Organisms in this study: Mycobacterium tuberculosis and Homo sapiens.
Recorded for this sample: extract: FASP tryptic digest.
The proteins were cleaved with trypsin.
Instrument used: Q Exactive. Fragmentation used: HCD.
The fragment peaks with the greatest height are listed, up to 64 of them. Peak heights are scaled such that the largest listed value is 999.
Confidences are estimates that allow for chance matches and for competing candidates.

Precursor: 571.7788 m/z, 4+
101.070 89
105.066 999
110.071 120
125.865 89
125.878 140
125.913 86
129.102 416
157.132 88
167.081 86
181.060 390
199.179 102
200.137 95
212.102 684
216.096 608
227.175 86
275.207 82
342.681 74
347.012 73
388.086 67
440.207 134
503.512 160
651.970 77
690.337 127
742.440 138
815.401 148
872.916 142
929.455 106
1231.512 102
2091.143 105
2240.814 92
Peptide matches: {"SQPNLDTC(pam)AFHEQPELQKK": "35%", "none of these": "65%"}
Observed mass: 2283.086 Da
Labelled peaks:
* 101.070 = imm. Q
* 110.071 = imm. H
* 129.102 = y1-H2O
* 216.096 = b2
* 275.207 = y2
* 440.207 = internal PNLD
* 690.337 = y17 3+
* 742.440 = y6
* 815.401 = y13 2+
* 872.916 = y14 2+
* 929.455 = y15 2+